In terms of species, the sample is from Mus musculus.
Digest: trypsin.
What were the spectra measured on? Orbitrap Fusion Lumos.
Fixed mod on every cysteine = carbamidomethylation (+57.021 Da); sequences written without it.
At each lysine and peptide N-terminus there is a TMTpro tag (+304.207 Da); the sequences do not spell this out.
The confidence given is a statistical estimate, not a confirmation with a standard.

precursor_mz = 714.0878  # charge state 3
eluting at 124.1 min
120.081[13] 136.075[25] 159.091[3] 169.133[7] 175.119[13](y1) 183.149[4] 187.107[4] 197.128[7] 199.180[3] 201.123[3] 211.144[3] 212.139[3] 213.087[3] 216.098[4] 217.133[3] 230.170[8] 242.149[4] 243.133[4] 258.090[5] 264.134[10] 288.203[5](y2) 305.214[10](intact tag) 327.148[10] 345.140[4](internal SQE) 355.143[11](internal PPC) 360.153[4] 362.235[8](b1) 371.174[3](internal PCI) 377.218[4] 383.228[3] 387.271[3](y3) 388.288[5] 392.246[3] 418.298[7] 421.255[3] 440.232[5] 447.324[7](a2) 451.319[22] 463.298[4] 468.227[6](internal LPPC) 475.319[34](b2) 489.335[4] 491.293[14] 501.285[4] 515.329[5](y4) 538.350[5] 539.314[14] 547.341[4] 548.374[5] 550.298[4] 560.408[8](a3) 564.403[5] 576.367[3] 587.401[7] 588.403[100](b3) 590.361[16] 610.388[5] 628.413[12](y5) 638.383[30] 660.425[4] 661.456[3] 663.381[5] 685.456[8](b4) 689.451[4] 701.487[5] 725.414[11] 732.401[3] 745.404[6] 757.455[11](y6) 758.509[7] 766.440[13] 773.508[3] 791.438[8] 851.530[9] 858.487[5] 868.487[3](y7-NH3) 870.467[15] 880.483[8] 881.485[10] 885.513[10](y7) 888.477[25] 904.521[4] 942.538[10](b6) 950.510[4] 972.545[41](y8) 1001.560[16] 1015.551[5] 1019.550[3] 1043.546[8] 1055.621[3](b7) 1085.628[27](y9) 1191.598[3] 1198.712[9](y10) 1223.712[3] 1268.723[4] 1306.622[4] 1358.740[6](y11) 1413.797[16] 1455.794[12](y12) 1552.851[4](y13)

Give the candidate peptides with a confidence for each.
  GLLPPCIISQELQVLR [99%]

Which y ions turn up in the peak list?
y1, y2, y3, y4, y5, y6, y7, y8, y9, y10, y11, y12 and y13.